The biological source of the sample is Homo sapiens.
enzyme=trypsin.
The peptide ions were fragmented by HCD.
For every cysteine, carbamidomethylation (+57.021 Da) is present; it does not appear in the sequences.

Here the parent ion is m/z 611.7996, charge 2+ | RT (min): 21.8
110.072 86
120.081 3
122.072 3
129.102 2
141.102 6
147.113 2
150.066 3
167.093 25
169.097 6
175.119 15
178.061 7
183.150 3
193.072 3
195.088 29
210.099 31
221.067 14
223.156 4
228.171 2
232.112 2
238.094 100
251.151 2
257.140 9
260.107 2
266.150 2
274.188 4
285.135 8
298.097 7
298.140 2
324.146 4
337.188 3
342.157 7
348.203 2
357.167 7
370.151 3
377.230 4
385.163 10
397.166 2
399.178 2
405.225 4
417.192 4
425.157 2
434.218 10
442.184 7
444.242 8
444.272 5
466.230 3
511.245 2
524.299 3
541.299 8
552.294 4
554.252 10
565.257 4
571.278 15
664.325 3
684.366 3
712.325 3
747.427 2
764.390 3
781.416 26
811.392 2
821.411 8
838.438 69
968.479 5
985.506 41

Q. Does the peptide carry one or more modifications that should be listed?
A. Affirmative: carbamylation on the N-terminus.

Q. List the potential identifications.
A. (+43.01)-GHFGPIHCVR - 99%

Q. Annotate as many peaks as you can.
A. y1+ +R at 175.119; y2+ +V at 274.188; y3+ +C at 434.218; y4+ +H at 571.278; y5+ +I at 684.366; y6+ +P at 781.416; y7+ +G at 838.438; y8+ +F at 985.506; b2+ +(+43.01)-GH at 238.094; b3+ +F at 385.163; b4+ +G at 442.184; y3-NH3+ at 417.192; y4-NH3+ at 554.252; y6-NH3+ at 764.390; y7-NH3+ at 821.411; y8-NH3+ at 968.479; a2+ at 210.099; a3+ at 357.167; internal-IH-CO at 223.156; internal-CV-CO at 232.112; internal-IH at 251.151; internal-HF-CO at 257.140; internal-CV at 260.107; internal-HF at 285.135; internal-HC at 298.097; internal-HFG at 342.157; internal-PIH at 348.203; internal-HCV at 397.166; internal-GPIH at 405.225; immonium H at 110.072; immonium F at 120.081

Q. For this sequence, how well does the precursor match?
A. The calculated value is m/z 611.7985, and the resulting error is +1.7 ppm.